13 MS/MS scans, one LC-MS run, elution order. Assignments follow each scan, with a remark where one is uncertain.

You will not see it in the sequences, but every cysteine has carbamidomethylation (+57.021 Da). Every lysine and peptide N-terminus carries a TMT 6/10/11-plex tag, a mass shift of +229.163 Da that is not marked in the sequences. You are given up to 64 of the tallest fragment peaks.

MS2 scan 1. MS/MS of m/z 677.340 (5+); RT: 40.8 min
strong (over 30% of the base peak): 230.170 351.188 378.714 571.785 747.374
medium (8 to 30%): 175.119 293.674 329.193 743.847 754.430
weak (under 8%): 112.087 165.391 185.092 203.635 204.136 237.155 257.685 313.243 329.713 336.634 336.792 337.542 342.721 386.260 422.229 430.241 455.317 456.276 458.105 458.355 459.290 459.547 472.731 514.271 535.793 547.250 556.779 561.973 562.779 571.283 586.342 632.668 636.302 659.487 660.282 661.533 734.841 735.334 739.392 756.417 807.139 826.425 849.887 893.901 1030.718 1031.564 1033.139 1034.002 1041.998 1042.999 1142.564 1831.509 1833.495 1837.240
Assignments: 175.119 -> y1+, 329.193 -> y3+, 430.241 -> y4+, 586.342 -> y5+, 293.674 -> y5++, 351.188 -> y6++, 472.731 -> y8++, 636.302 -> y11++, 743.847 -> y13++, 849.887 -> y15++, 747.374 -> y18+++, 237.155 -> b2++, 756.417 -> b5+, 378.714 -> b5++, 422.229 -> b6++, 514.271 -> b8++, 1142.564 -> b9+, 571.785 -> b9++, 561.973 -> b12+++, 632.668 -> b14+++, 734.841 -> y13-H2O++, 735.334 -> y13-NH3++, 456.276 -> b2-NH3+, 739.392 -> b5-NH3+, 826.425 -> b6-NH3+, 562.779 -> b9-H2O++, 185.092 -> int. SP, 455.317 -> int. PK, 754.430 -> int. PSDPK, 112.087 -> immonium R-NH3, 230.170 -> whole tag
Likeliest peptide: SRPADSPSDPKSPDQSPTEQDDRTPGR with an M+1 precursor (prob. 0.99)

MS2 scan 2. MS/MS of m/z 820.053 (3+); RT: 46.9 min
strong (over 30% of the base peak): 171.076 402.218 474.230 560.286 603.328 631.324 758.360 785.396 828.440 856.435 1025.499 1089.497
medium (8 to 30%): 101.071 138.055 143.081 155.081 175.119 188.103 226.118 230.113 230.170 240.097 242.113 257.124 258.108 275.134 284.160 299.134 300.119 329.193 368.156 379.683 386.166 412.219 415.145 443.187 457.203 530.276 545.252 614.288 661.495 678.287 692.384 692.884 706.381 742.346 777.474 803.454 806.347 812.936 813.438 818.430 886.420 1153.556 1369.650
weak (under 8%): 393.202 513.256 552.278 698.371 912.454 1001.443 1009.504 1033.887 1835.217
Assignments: 175.119 -> y1+, 474.230 -> y4+, 678.287 -> y6+, 806.347 -> y7+, 1089.497 -> y10+, 545.252 -> y10++, 402.218 -> b2+, 560.286 -> b4+, 631.324 -> b5+, 785.396 -> b7+, 856.435 -> b8+, 1369.650 -> b14+, 457.203 -> y4-NH3+, 614.288 -> y6-CH4SO+, 742.346 -> y7-CH4SO+, 912.454 -> y9-CH4SO+, 1025.499 -> y10-CH4SO+, 513.256 -> y10-CH4SO++, 1153.556 -> y12-CH4SO+, 603.328 -> a5+, 828.440 -> a8+, 226.118 -> int. GAP, 230.113 -> int. TGA, 240.097 -> int. P(ox)GS-H2O, 242.113 -> int. GAP(ox), 257.124 -> int. QGA, 258.108 -> int. P(ox)GS, 284.160 -> int. P(ox)GL, 299.134 -> int. GAP(ox)G, 300.119 -> int. P(ox)GE, 386.166 -> int. P(ox)GSQ, 412.219 -> int. P(ox)GLQ, 443.187 -> int. P(ox)GSQG, 101.071 -> immonium Q, 230.170 -> whole tag
Likeliest peptide: GDTGAPGAP(ox)GSQGAP(ox)GLQGM(ox)P(ox)GER (prob. 0.35)

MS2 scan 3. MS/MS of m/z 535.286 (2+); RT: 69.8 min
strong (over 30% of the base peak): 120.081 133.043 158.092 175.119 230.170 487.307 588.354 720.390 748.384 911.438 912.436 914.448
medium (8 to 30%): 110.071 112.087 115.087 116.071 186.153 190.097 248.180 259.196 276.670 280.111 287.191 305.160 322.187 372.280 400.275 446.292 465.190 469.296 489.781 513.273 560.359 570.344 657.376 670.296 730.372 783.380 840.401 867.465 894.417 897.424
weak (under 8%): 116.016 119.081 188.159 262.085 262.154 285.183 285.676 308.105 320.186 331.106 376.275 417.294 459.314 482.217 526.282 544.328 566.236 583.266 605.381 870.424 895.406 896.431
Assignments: 175.119 -> y1+, 322.187 -> y2+, 482.217 -> y3+, 583.266 -> y4+, 670.296 -> y5+, 783.380 -> y6+, 287.191 -> b1+, 400.275 -> b2+, 487.307 -> b3+, 588.354 -> b4+, 748.384 -> b5+, 158.092 -> y1-NH3+, 305.160 -> y2-NH3+, 465.190 -> y3-NH3+, 566.236 -> y4-NH3+, 469.296 -> b3-H2O+, 570.344 -> b4-H2O+, 730.372 -> b5-H2O+, 259.196 -> a1+, 372.280 -> a2+, 459.314 -> a3+, 560.359 -> a4+, 720.390 -> a5+, 526.282 -> p-H2O++, 262.085 -> int. TC, 280.111 -> int. CF-CO, 308.105 -> int. CF, 112.087 -> immonium R-NH3, 120.081 -> immonium F, 133.043 -> immonium C(cam), 230.170 -> whole tag
Likeliest peptide: GLSTCFR (prob. 0.99)

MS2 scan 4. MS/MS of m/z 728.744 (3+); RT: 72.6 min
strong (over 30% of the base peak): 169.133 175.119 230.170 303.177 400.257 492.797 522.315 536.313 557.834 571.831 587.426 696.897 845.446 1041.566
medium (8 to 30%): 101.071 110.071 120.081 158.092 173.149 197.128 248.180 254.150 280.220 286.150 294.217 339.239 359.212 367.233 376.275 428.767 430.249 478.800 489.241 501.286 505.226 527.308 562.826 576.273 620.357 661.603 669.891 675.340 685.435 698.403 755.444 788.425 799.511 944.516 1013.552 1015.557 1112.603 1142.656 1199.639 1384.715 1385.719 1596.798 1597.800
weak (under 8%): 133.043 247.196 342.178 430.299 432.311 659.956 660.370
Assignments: 175.119 -> y1+, 303.177 -> y2+, 489.241 -> y4+, 576.273 -> y5+, 675.340 -> y6+, 788.425 -> y7+, 845.446 -> y8+, 944.516 -> y9+, 1041.566 -> y10+, 1112.603 -> y11+, 1199.639 -> y12+, 1384.715 -> y14+, 1596.798 -> y16+, 587.426 -> b1+, 294.217 -> b1++, 799.511 -> b3+, 400.257 -> b3++, 428.767 -> b4++, 492.797 -> b5++, 536.313 -> b6++, 1142.656 -> b7+, 571.831 -> b7++, 620.357 -> b8++, 669.891 -> b9++, 698.403 -> b10++, 158.092 -> y1-NH3+, 286.150 -> y2-NH3+, 527.308 -> b6-H2O++, 562.826 -> b7-H2O++, 169.133 -> int. PV-CO, 197.128 -> int. PV, 254.150 -> int. PVG, 367.233 -> int. PVGL, 101.071 -> immonium Q, 230.170 -> whole tag, 1385.719 -> y14+ isotope, 1597.800 -> y16+ isotope
Likeliest peptide: KPDGQSAPVGLVSGEQR with an M+1 precursor (prob. 0.99)

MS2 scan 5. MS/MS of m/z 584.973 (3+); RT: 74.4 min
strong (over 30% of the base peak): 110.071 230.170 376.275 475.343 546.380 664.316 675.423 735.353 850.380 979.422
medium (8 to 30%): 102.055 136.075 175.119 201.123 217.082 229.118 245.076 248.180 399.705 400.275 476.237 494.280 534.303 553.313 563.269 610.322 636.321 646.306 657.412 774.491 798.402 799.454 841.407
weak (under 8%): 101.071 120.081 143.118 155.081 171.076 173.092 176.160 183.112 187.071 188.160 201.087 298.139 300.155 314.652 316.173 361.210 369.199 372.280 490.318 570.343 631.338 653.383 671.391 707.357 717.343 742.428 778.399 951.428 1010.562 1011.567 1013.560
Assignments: 376.275 -> y1+, 475.343 -> y2+, 546.380 -> y3+, 675.423 -> y4+, 774.491 -> y5+, 361.210 -> b1+, 476.237 -> b2+, 563.269 -> b3+, 664.316 -> b4+, 735.353 -> b5+, 850.380 -> b6+, 979.422 -> b7+, 657.412 -> y4-H2O+, 646.306 -> b4-H2O+, 717.343 -> b5-H2O+, 636.321 -> a4+, 707.357 -> a5+, 951.428 -> a7+, 155.081 -> int. TA-H2O, 173.092 -> int. TA, 187.071 -> int. AN(deam), 201.087 -> int. EA, 201.123 -> int. EV-CO, 217.082 -> int. N(deam)E-CO, 229.118 -> int. EV, 245.076 -> int. N(deam)E, 300.155 -> int. VEA, 102.055 -> immonium E, 230.170 -> whole tag
Likeliest peptide: MDSTAN(deam)EVEAVK (prob. 0.99)

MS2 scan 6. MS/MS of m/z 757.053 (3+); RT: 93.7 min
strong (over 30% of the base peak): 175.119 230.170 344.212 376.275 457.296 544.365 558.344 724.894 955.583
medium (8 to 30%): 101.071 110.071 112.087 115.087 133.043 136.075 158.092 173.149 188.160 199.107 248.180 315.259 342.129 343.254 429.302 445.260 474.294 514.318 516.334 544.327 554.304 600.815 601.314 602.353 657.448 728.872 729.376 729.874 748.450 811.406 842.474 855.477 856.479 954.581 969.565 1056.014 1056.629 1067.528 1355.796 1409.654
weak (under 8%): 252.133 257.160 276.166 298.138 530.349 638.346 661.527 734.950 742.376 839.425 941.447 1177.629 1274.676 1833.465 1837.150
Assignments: 175.119 -> y1+, 811.406 -> y6+, 1067.528 -> y9+, 343.254 -> b1+, 474.294 -> b2+, 602.353 -> b3+, 600.815 -> b8++, 728.872 -> b11++, 158.092 -> y1-NH3+, 257.160 -> y2-NH3+, 842.474 -> b5-NH3+, 315.259 -> a1+, 342.129 -> int. PED, 101.071 -> immonium Q, 112.087 -> immonium R-NH3, 133.043 -> immonium C(cam), 136.075 -> immonium Y, 230.170 -> whole tag, 601.314 -> b8++ isotope, 729.376 -> b11++ isotope, 729.874 -> b11++ 2nd isotope
Likeliest peptide: LMQTRPEDAGQYTCIVR with an M+2 precursor (prob. 0.80)

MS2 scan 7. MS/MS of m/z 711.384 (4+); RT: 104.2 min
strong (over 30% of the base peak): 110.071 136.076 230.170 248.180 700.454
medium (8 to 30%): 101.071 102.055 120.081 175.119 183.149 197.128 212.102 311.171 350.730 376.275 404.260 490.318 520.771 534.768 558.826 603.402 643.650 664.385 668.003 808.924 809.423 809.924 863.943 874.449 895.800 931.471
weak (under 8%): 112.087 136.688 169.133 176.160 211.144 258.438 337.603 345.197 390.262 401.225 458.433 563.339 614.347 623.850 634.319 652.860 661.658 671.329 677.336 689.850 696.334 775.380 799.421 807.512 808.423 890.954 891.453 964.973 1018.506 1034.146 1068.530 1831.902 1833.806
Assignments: 376.275 -> y1+, 490.318 -> y2+, 603.402 -> y3+, 700.454 -> y4+, 350.730 -> y4++, 799.421 -> y12++, 863.943 -> y13++, 1018.506 -> y16++, 807.512 -> b3+, 404.260 -> b3++, 558.826 -> b6++, 964.973 -> b13++, 614.347 -> b7-H2O++, 101.071 -> immonium Q, 102.055 -> immonium E, 136.076 -> immonium Y, 230.170 -> whole tag
Likeliest peptide: GYKPPDEGPSEYQTIPLNK + a sodium ion in place of a proton (+21.982 Da) (site open) (prob. 0.40)

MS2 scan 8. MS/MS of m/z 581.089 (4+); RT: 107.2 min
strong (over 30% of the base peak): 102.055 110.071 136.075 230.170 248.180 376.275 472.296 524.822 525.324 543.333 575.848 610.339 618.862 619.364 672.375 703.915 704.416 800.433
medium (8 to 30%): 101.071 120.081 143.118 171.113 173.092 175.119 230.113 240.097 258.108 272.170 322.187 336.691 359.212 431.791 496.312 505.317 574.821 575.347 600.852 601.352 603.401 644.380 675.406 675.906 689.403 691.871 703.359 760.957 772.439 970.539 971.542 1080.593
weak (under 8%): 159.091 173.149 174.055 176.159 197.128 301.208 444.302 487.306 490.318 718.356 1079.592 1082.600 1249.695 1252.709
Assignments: 376.275 -> y1+, 505.317 -> y2+, 431.791 -> y3++, 496.312 -> y4++, 524.822 -> y5++, 575.347 -> y6++, 618.862 -> y7++, 675.406 -> y8++, 703.915 -> y9++, 359.212 -> b1+, 472.296 -> b2+, 543.333 -> b3+, 672.375 -> b4+, 800.433 -> b5+, 970.539 -> b7+, 487.306 -> y2-H2O+, 525.324 -> b3-H2O+, 444.302 -> a2+, 644.380 -> a4+, 772.439 -> a5+, 143.118 -> int. LG-CO, 171.113 -> int. LG, 230.113 -> int. EQ-CO, 240.097 -> int. EQ-H2O, 258.108 -> int. EQ, 101.071 -> immonium Q, 102.055 -> immonium E, 230.170 -> whole tag, 575.848 -> y6++ isotope, 619.364 -> y7++ isotope, 675.906 -> y8++ isotope, 704.416 -> y9++ isotope, 971.542 -> b7+ isotope
Likeliest peptide: ELAEQLGLSTGEKEK with an M+2 precursor (prob. 0.99)

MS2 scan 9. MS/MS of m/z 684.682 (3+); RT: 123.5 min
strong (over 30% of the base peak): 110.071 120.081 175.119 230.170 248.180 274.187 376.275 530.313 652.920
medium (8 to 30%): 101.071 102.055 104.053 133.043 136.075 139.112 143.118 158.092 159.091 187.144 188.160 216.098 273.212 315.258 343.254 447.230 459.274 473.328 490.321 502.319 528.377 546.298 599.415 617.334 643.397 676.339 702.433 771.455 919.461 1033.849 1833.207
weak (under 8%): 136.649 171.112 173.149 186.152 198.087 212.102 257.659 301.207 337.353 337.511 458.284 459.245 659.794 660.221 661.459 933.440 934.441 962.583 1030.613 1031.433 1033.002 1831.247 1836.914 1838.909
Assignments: 175.119 -> y1+, 274.187 -> y2+, 676.339 -> y5+, 933.440 -> y7+, 459.274 -> b2+, 530.313 -> b3+, 643.397 -> b4+, 771.455 -> b5+, 158.092 -> y1-NH3+, 502.319 -> a3+, 101.071 -> immonium Q, 102.055 -> immonium E, 104.053 -> immonium M, 159.091 -> immonium W, 230.170 -> whole tag, 934.441 -> y7+ isotope
Likeliest peptide: TQALQNTMQEWTDVR with an M+2 precursor (prob. 0.98)

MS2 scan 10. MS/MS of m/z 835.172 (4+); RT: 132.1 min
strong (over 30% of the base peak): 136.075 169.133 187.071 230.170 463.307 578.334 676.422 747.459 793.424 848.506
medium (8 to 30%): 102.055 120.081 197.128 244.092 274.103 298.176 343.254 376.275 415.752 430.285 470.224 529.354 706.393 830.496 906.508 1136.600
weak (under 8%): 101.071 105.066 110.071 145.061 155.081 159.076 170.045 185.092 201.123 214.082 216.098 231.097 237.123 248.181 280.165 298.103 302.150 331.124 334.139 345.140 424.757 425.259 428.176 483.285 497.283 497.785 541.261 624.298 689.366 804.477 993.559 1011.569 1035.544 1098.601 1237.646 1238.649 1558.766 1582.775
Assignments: 376.275 -> y1+, 463.307 -> y2+, 578.334 -> y3+, 706.393 -> y4+, 793.424 -> y5+, 906.508 -> y6+, 1035.544 -> y7+, 1136.600 -> y8+, 1237.646 -> y9+, 343.254 -> b1+, 430.285 -> b2+, 529.354 -> b3+, 676.422 -> b4+, 747.459 -> b5+, 848.506 -> b6+, 1011.569 -> b7+, 1098.601 -> b8+, 689.366 -> y4-NH3+, 830.496 -> b6-H2O+, 993.559 -> b7-H2O+, 145.061 -> int. SG, 159.076 -> int. TG, 169.133 -> int. PV-CO, 187.071 -> int. GE, 197.128 -> int. PV, 201.123 -> int. VT, 216.098 -> int. SQ, 231.097 -> int. TE, 244.092 -> int. QD, 274.103 -> int. SGE, 280.165 -> int. PVT-H2O, 298.176 -> int. PVT, 331.124 -> int. SQD, 345.140 -> int. TGDA, 470.224 -> int. PVTGD, 541.261 -> int. PVTGDA, 101.071 -> immonium Q, 102.055 -> immonium E, 120.081 -> immonium F, 136.075 -> immonium Y, 230.170 -> whole tag, 1238.649 -> y9+ isotope
Likeliest peptide: ISVFATYSSGEGEPVTGDATTELSQDSK with an M+3 precursor (prob. 0.99)

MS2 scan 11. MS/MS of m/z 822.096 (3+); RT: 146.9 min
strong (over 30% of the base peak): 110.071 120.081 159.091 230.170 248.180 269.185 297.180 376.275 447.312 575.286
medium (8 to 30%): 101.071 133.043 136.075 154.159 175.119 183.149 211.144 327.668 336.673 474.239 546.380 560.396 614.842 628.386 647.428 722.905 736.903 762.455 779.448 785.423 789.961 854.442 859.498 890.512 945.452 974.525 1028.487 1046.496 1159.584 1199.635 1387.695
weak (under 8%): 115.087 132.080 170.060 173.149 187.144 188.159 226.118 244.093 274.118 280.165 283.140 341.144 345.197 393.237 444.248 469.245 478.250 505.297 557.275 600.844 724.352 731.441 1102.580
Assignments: 376.275 -> y1+, 447.312 -> y2+, 560.396 -> y3+, 647.428 -> y4+, 762.455 -> y5+, 890.512 -> y6+, 345.197 -> b1+, 474.239 -> b2+, 575.286 -> b3+, 785.423 -> b5+, 945.452 -> b6+, 1046.496 -> b7+, 1159.584 -> b8+, 1387.695 -> b10+, 557.275 -> b3-H2O+, 1028.487 -> b7-H2O+, 101.071 -> immonium Q, 133.043 -> immonium C(cam), 159.091 -> immonium W, 230.170 -> whole tag
Likeliest peptide: DETPLCTLLDWQDSLAK with an M+1 precursor (prob. 0.99)

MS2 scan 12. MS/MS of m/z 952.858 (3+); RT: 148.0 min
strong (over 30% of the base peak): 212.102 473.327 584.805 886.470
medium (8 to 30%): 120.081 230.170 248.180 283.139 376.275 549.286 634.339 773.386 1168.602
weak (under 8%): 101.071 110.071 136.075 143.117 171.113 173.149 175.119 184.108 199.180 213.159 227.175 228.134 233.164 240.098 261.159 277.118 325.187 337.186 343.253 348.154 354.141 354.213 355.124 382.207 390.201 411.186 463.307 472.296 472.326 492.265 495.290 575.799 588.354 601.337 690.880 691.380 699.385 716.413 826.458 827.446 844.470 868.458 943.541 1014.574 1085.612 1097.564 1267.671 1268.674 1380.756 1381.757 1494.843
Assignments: 376.275 -> y1+, 473.327 -> y2+, 588.354 -> y3+, 716.413 -> y4+, 844.470 -> y5+, 943.541 -> y6+, 1014.574 -> y7+, 1085.612 -> y8+, 343.253 -> b1+, 472.296 -> b2+, 601.337 -> b3+, 773.386 -> b5+, 886.470 -> b6+, 1097.564 -> b8+, 1168.602 -> b9+, 1267.671 -> b10+, 1380.756 -> b11+, 699.385 -> y4-NH3+, 826.458 -> y5-H2O+, 827.446 -> y5-NH3+, 868.458 -> b6-H2O+, 143.117 -> int. AV-CO, 171.113 -> int. AV, 184.108 -> int. PN-CO, 199.180 -> int. LL-CO, 212.102 -> int. PN, 213.159 -> int. VL, 227.175 -> int. LL, 228.134 -> int. VQ, 233.164 -> int. LF-CO, 261.159 -> int. LF, 277.118 -> int. FE, 283.139 -> int. PNA, 325.187 -> int. LPN, 348.154 -> int. FEA, 382.207 -> int. PNAV, 390.201 -> int. LFE, 495.290 -> int. PNAVL, 101.071 -> immonium Q, 120.081 -> immonium F, 230.170 -> whole tag, 1268.674 -> b10+ isotope, 1381.757 -> b11+ isotope
Likeliest peptide: LEEGDLPNAVLLFEAAVQQDPK with an M+2 precursor (prob. 0.99)

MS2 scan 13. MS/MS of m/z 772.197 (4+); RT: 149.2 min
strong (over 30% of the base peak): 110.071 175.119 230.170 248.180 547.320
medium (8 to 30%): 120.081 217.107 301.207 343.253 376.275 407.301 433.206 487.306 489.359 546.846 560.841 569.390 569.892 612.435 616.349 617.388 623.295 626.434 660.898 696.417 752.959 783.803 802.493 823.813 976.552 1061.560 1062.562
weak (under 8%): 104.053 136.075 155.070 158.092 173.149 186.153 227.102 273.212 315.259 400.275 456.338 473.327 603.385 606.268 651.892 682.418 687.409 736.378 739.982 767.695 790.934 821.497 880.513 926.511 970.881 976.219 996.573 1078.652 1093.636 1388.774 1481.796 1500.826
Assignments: 175.119 -> y1+, 623.295 -> y5+, 736.378 -> y6+, 1093.636 -> y7+, 547.320 -> y7++, 1481.796 -> y11+, 790.934 -> y12++, 926.511 -> y15++, 823.813 -> y18+++, 301.207 -> b1+, 400.275 -> b2+, 616.349 -> b4+, 487.306 -> b5++, 560.841 -> b6++, 617.388 -> b7++, 660.898 -> b8++, 696.417 -> b9++, 752.959 -> b10++, 802.493 -> b11++, 996.573 -> b15++, 783.803 -> b16+++, 821.497 -> b17+++, 970.881 -> b21+++, 158.092 -> y1-NH3+, 606.268 -> y5-NH3+, 651.892 -> b8-H2O++, 687.409 -> b9-H2O++, 880.513 -> b13-H2O++, 273.212 -> a1+, 473.327 -> a3+, 767.695 -> p-NH3++++, 104.053 -> immonium M, 120.081 -> immonium F, 136.075 -> immonium Y, 230.170 -> whole tag
Likeliest peptide: AVTDKFLSAIVSSVDKIPYGMR with an M+1 precursor (prob. 0.99)

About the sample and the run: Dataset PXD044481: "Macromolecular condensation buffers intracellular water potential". The sample was sourced from Mus musculus. Recorded for this sample: material: primary lung fibroblasts; tmt channels: control, hypoosmotic, hyperosmotic, low temperature, high temperature (duplicates) mixed in one run. Peptides were generated by digestion with trypsin. Fragmentation: HCD; instrument: Q Exactive.